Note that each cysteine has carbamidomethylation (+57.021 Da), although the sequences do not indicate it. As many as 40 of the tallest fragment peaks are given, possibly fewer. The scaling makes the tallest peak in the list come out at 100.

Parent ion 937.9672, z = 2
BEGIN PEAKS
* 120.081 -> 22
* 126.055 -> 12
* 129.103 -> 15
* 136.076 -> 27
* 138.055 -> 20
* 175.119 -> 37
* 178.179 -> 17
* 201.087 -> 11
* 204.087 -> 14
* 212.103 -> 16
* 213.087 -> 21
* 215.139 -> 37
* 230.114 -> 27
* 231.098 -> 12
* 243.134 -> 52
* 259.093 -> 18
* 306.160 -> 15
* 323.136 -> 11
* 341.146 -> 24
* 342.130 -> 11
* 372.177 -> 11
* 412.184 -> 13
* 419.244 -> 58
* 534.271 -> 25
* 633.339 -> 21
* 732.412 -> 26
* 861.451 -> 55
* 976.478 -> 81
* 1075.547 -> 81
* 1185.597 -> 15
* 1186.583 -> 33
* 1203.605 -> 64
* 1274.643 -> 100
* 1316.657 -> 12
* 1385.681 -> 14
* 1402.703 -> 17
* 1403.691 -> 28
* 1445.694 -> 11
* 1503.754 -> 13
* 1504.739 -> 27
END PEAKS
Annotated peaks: y(1) at 175.12, y(2) at 306.16, y(3) at 419.24, y(4) at 534.27, y(5) at 633.34, y(6) at 732.41, y(7) at 861.45, y(8) at 976.48, y(9) at 1075.55, y(10) at 1203.61, y(11) at 1274.64, y(12) at 1402.70, y(13) at 1503.75, b(2) at 243.13, b(3) at 372.18, y(10)-H2O at 1185.60, y(10)-NH3 at 1186.58, y(12)-NH3 at 1385.68, a(2) at 215.14, int(TQ-H2O) at 212.10, int(Q(+0.98)T-H2O) at 213.09, int(TQ) at 230.11, int(Q(+0.98)T) at 231.10, int(Q(+0.98)Q(+0.98)) at 259.09
Proposed peptide: LQ(+0.98)Q(+0.98)TQAQVDEVVDIMR (prob. 98%)
Molecular formula: C78H131N21O30S
Share of listed intensity explained: 76%
Observed mass: 1873.920 Da

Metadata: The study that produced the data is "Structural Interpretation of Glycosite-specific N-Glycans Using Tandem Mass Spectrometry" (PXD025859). Sample details: organism: Mus musculus; material: brain; treatment: sialidase. Cleaved with trypsin. Spectra from Orbitrap Fusion Lumos, fragmentation method HCD.